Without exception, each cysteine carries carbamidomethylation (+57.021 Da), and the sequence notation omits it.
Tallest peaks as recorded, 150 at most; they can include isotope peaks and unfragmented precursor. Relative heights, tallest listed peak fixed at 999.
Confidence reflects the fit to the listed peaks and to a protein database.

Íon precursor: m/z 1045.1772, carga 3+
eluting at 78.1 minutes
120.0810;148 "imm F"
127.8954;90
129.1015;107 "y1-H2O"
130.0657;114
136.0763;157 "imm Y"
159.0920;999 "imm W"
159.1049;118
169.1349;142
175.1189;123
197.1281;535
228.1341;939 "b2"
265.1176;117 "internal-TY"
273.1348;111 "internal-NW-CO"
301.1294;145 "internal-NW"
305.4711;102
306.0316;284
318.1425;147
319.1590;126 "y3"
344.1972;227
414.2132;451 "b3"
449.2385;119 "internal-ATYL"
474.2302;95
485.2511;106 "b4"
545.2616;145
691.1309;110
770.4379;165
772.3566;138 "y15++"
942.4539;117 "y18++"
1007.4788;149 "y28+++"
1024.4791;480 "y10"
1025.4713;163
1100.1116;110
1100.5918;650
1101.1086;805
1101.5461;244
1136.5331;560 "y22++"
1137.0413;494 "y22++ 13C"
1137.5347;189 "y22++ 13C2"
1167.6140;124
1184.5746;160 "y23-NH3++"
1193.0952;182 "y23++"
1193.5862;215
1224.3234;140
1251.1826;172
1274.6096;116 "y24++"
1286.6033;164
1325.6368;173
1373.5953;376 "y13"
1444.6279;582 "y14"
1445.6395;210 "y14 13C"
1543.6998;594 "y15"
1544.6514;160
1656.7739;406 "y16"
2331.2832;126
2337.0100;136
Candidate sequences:
* LNWATYLASTENIIVASFDGRGSGYQGDK (0.90)
Mods: none | Molecular formula: C139H209N37O46 | Theoretical neutral mass: 3132.5152 Da | Precursor error: -1.7 ppm | Intensity explained: 59% | Cleavages seen: 14 of 28 | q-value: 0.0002 | Taxon: Homo sapiens

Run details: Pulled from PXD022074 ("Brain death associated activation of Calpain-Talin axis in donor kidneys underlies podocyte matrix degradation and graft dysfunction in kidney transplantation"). The sample under study is from Homo sapiens. Sample details: run type: fraction series; material: kidney cortex biopsy, pooled; fraction: gel slice 07. Protein digestion was performed with trypsin. Acquired on Q Exactive HF.